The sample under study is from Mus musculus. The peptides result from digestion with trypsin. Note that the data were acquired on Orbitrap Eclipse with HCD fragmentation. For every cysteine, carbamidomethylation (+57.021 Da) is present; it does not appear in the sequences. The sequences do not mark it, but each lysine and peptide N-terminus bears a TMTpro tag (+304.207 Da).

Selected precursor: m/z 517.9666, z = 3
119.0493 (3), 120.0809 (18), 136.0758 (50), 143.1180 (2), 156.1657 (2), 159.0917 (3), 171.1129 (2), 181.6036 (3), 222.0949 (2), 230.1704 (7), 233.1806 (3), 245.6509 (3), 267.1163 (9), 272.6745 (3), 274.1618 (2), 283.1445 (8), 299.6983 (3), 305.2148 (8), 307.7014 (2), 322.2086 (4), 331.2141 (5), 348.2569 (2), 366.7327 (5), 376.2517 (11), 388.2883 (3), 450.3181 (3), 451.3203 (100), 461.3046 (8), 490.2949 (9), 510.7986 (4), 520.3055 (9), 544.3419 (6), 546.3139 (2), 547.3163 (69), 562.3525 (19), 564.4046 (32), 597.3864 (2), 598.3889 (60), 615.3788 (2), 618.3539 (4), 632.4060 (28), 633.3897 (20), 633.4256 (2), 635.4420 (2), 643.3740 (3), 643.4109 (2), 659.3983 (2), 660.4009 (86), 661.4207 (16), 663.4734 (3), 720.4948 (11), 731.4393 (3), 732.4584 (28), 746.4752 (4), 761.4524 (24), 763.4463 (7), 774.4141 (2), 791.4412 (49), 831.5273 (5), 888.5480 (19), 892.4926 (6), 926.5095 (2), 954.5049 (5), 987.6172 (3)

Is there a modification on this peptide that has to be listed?
Modifications to report: none.

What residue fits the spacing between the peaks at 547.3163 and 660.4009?
Here the gap is 113.0846, a match for leucine or isoleucine (L/I) with its residue mass of 113.0841.

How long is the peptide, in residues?
It has 8 residues.

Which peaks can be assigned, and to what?
y1 +K (451.3203) | y2 +F (598.3889) | y2 2+ (299.6983) | y3 +Y (761.4524) | y4 +M (892.4926) | b1 +A (376.2517) | b2 +N (490.2949) | b3 +G (547.3163) | b4 +L (660.4009) | b5 +M (791.4412) | b6 +Y (954.5049) | b4-NH3 (643.3740) | b5-NH3 (774.4141) | a1 (348.2569) | a4 (632.4060) | a5 (763.4463) | a6 (926.5095) | int(GL-CO) (143.1180) | int(GL) (171.1129) | immonium F (120.0809) | immonium Y (136.0758) | intact tag (305.2148)

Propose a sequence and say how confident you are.
ANGLMYFK
Conf.: 0.99

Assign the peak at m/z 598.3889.
The ion y2 accounts for m/z 598.3889: the last 2 residues (FK), charge 1+.

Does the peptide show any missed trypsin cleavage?
The peptide contains none.

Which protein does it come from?
Frizzled-7 (Fzd7, Q61090), residues 237 to 244.